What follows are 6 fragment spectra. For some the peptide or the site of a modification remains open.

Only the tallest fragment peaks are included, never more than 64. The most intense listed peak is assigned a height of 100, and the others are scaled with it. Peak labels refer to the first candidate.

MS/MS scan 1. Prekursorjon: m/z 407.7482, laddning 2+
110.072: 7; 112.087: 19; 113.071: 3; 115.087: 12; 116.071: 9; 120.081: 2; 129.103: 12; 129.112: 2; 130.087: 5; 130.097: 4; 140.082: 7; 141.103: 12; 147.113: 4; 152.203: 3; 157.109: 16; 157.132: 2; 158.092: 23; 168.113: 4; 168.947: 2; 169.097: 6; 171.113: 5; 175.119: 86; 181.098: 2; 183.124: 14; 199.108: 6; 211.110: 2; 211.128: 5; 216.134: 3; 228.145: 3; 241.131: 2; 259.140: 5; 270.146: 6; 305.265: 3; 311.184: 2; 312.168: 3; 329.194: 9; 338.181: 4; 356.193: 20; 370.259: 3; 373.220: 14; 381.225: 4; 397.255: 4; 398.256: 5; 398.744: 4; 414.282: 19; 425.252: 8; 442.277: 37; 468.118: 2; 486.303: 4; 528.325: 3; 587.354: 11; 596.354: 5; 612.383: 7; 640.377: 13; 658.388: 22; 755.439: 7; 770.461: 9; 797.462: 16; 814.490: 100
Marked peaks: {"175.119": "y1", "373.220": "y3", "486.303": "y4", "587.354": "y5", "658.388": "y6", "228.145": "b2", "329.194": "b3", "442.277": "b4", "640.377": "b6", "157.109": "y1-H2O", "158.092": "y1-NH3", "259.140": "y2-NH3", "356.193": "y3-NH3", "311.184": "b3-H2O", "312.168": "b3-NH3", "425.252": "b4-NH3", "129.112": "a1", "414.282": "a4", "612.383": "a6", "398.744": "p-H2O++", "814.490": "p", "171.113": "internal PT-CO", "181.098": "internal PT-H2O", "199.108": "internal PT", "112.087": "immonium R-NH3"}
Peptide: RATIPTR - 0.80
Neutral mass: 813.482 Da

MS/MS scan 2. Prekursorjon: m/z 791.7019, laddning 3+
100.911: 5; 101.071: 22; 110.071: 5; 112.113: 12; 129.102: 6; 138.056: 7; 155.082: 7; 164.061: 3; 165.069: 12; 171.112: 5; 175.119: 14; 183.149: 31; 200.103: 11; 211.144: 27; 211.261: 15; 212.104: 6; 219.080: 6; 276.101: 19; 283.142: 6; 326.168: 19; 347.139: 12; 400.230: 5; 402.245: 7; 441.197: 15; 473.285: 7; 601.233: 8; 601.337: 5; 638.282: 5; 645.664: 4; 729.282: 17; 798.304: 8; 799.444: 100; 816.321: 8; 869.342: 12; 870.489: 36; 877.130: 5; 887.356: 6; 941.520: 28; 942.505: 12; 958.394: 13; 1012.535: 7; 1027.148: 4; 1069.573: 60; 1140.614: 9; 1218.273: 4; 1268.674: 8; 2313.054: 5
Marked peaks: no ion series assigned
Peptide: unassigned
Neutral mass: 2372.084 Da

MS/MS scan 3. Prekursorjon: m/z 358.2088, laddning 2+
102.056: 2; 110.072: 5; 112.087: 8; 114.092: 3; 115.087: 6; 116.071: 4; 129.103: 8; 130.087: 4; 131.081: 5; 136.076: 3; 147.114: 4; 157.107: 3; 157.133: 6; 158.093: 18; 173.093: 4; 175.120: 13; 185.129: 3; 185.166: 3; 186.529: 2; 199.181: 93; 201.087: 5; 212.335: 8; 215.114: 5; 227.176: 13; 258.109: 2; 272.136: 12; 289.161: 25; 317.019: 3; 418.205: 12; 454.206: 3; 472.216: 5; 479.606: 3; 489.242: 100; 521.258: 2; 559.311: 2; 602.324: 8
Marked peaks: {"175.120": "y1", "289.161": "y3", "418.205": "y4", "489.242": "y5", "602.324": "y6", "227.176": "b2", "157.107": "y1-H2O", "158.093": "y1-NH3", "215.114": "y2-NH3", "272.136": "y3-NH3", "472.216": "y5-NH3", "199.181": "a2", "157.133": "internal IA-CO", "173.093": "internal AE-CO", "185.129": "internal IA", "201.087": "internal AE", "258.109": "internal AEG", "102.056": "immonium E", "112.087": "immonium R-NH3"}
Peptide: LIAEGGR - 0.90
Mods: none; Error: +0.9 ppm; Bond coverage: 5 of 6; Source protein: Acetyl-CoA C-acyltransferase (H16_B0759, Q0K368); Position in protein: 233-239; Organism: Cupriavidus necator; Neutral mass: 714.403 Da; Order taken from the database: none

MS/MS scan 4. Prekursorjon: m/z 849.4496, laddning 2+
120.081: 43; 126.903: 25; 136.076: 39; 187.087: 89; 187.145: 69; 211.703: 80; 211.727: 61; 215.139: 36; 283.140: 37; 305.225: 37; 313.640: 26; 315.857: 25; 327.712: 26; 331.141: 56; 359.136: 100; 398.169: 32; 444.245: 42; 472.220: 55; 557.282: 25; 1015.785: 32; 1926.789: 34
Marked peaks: no ion series assigned
Peptide: unknown
Neutral mass: 1696.885 Da

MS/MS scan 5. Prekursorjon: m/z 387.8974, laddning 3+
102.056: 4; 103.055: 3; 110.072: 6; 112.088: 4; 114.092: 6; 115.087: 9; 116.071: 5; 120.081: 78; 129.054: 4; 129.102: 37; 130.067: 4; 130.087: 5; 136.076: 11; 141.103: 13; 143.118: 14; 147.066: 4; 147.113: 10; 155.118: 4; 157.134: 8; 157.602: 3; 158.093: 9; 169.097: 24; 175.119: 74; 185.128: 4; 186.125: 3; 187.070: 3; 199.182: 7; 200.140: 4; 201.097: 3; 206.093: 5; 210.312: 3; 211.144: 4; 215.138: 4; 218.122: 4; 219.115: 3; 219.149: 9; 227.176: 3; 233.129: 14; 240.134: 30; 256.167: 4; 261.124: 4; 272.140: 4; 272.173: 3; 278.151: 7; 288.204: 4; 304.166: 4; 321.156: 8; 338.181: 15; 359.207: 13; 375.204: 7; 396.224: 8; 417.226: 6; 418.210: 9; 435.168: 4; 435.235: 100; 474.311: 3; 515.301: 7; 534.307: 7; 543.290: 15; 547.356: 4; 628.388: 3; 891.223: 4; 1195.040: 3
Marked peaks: {"175.119": "y1", "338.181": "y2", "435.235": "y3", "218.122": "y3++", "534.307": "y4", "628.388": "b6", "158.093": "y1-NH3", "321.156": "y2-NH3", "417.226": "y3-H2O", "418.210": "y3-NH3", "141.103": "internal PA-CO", "169.097": "internal PA", "219.115": "internal AF", "233.129": "internal PY-CO", "240.134": "internal PAA", "261.124": "internal PY", "112.088": "immonium R-NH3", "120.081": "immonium F", "136.076": "immonium Y"}
Peptide: IKPAAFVPYR - 0.75
Neutral mass: 1160.670 Da

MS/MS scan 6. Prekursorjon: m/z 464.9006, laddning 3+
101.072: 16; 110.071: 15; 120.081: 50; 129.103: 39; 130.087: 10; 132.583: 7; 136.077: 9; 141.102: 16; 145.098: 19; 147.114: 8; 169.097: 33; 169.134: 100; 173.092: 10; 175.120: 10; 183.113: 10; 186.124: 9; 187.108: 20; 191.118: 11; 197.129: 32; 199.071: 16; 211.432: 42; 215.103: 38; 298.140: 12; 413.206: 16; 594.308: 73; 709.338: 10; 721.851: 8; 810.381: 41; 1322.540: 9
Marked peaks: {"175.120": "y1", "594.308": "y5", "709.338": "y6", "810.381": "y7", "215.103": "b2", "298.140": "b3-H2O", "187.108": "a2", "413.206": "internal PVTD", "110.071": "immonium H"}
Peptide: VDTAPVTDPNHAR - 0.90
Mods: none; Error: +0.5 ppm; Bond coverage: 5 of 12; Neutral mass: 1391.680 Da; Order taken from the database: V1-D2, T3-V6, P9-A12

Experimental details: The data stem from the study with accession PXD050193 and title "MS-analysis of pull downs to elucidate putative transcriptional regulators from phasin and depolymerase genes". Material from Cupriavidus necator H16 was analysed. Biotinylated promoter DNA on streptavidin magnetic beads pulled down proteins from French-press lysates. Eluates were separated by SDS-PAGE, then in-gel reduced, alkylated and trypsin-digested, and desalted on C18 StageTips. Analysis used a 50 cm C18 nanoLC column on a Q Exactive HF, DDA top10 HCD. The enzyme used for digestion was trypsin. The mass spectrometer was Q Exactive HF. Charge deconvolution was applied to those fragments whose charge was readable.